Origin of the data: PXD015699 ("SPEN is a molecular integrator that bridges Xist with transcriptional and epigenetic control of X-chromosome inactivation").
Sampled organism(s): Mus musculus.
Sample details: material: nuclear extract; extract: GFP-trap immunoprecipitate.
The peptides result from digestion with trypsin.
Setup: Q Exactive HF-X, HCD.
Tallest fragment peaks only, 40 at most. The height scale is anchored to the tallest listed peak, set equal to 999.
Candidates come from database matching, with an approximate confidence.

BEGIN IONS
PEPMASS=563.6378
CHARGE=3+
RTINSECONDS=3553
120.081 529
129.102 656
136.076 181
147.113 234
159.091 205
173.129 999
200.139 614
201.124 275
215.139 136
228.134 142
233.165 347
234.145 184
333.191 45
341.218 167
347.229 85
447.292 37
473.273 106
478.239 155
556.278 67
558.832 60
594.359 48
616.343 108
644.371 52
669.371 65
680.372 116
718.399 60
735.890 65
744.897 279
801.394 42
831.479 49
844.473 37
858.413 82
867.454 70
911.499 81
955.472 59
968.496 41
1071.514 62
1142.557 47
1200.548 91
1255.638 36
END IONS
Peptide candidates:
1. SLEQDALRAQMVLSK	99%
Formula: C71H125N21O24S
Calculated monoisotopic mass: 1687.8927 Da
Explained intensity: 48%
Bonds covered: 7 of 14
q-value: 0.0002
From protein: Protein scribble homolog (Scrib, Q80U72)
Position in protein: 1518-1532
Observed mass: 1687.892 Da
Explained peaks: y1 = 147.113, y2 = 234.145, y3 = 347.229, y10^2+ = 558.832, y11^2+ = 616.343, y12^2+ = 680.372, y13^2+ = 744.897, b2 = 201.124, y1-18 = 129.102, y4-17^2+ = 215.139, y13-18^2+ = 735.890, a2 = 173.129